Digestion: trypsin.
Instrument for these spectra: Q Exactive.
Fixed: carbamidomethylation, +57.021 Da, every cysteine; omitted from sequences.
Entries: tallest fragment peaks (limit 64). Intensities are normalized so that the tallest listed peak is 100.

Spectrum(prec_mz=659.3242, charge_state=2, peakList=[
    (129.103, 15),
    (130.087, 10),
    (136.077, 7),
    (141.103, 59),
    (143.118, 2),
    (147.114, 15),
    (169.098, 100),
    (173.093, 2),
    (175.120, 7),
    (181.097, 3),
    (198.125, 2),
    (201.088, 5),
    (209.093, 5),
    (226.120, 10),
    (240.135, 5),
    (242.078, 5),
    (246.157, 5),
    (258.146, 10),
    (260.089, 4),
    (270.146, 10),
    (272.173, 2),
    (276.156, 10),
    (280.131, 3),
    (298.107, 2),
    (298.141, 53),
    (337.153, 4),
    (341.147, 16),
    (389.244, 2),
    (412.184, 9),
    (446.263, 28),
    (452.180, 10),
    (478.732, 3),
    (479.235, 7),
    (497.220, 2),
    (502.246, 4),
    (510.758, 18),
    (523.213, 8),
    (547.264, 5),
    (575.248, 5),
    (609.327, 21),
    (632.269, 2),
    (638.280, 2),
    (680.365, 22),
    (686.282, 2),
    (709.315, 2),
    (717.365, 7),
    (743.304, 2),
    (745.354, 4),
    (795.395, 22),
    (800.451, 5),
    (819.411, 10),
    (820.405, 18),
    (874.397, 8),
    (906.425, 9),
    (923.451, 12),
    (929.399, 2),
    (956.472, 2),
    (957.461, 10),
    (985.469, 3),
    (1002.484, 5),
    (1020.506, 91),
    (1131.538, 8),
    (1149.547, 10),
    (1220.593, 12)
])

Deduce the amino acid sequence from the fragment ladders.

The precursor at m/z 659.3242, charge 2+, has a neutral mass of 1316.634 Da.

y ladder, starting at 19.018 for water plus a proton, read from the C-terminus:
y1 147.114: +128.096 = K
y2 276.156: +129.042 = E
y3 389.244: +113.088 = L/I
y4 446.263: +57.019 = G
y5 609.327: +163.064 = Y
y6 680.365: +71.038 = A
y7 795.395: +115.030 = D
y8 923.451: +128.056 = Q
y9 1020.506: +97.055 = P
y10 1149.547: +129.041 = E
y11 1220.593: +71.046 = A
From: last y ion; to: whole peptide (MH+); difference: 97.05 = P

The b ions, taken from the N-terminus, build up from a proton (1.007):
b2 169.098: +168.091 = a gap that could be A + P
b3 298.141: +129.043 = E
b ion 638.280: +340.139 = a stretch of undetermined residues
b ion 709.315: +71.035 = A
b ion 929.399: +220.084 = a gap that could be G + Y
The last b ion falls 370.23 short of MH+ minus water, which corresponds to a stretch of undetermined residues

Peptide: PAEPQDAYGLEK | calculated mass: 1316.625 Da. The steps do not tell L from I, so the letters chosen there are not shown by the ladders.

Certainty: 99%
Fragment ions: {"y1-H2O": 129.103, "y1-NH3": 130.087, "imm(Y)": 136.077, "a2": 141.103, "y1": 147.114, "b2": 169.098, "int AE-CO": 173.093, "int PQ-CO": 198.125, "int AE": 201.088, "int PQ": 226.120, "y2-H2O": 258.146, "a3": 270.146, "y2": 276.156, "b3-H2O": 280.131, "b3": 298.141, "int PQD": 341.147, "y3": 389.244, "int PQDA": 412.184, "y4": 446.263, "y9-NH3^2": 502.246, "y9^2": 510.758, "int PQDAY": 575.248, "y5": 609.327, "int PQDAYG": 632.269, "b6": 638.280, "y6": 680.365, "b7": 709.315, "y7": 795.395, "y8-NH3": 906.425, "y8": 923.451, "b9": 929.399, "y9-H2O": 1002.484, "y9": 1020.506, "y10-H2O": 1131.538, "y10": 1149.547, "y11": 1220.593}